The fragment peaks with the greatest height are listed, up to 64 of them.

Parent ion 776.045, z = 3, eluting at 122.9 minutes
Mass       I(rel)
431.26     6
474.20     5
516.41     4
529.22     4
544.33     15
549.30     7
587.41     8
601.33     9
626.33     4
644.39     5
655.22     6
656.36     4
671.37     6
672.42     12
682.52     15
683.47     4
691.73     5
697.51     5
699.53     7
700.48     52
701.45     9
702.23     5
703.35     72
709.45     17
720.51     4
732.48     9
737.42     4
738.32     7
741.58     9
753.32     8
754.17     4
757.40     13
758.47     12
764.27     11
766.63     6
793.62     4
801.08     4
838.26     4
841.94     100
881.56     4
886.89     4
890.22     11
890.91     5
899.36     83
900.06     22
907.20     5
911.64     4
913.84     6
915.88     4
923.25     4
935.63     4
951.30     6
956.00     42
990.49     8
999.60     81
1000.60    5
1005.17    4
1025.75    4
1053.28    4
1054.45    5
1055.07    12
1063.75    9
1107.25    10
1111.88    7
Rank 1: LSQSLDPSTLFHLTDNEAGDR[+10.0083]
Match confidence: 0.99
PTMs: a heavy SILAC label on R21
Molecular formula: C92[13C]6H154N24[15N]4O37
Source protein: isochorismate synthase (NWMN_0912, A0A0H3KFK7)
Protein positions: 31-51
Organism: Staphylococcus aureus
Measured neutral mass: 2325.113 Da
Residues the ladder does not order: S8-T9, L10-L13, T14-D15, N16-R21
Peak identities: 671.37 is y6, 699.53 is y12 2+, 793.62 is y14 2+, 841.94 is y15 2+, 899.36 is y16 2+, 956.00 is y17 2+, 999.60 is y18 2+, 1063.75 is y19 2+, 709.45 is y19 3+, 1107.25 is y20 2+, 529.22 is b5, 644.39 is b6, 720.51 is b13 2+, 990.49 is y18-H2O 2+, 626.33 is b6-H2O

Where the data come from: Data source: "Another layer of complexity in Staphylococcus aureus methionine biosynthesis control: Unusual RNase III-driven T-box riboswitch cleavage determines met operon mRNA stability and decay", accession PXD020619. The sample derives from Staphylococcus aureus subsp. aureus str. Newman. Proteins were proteolysed with trypsin. The experiment used CID for fragmentation. MS2 resolution: low (0.5 m/z tolerance).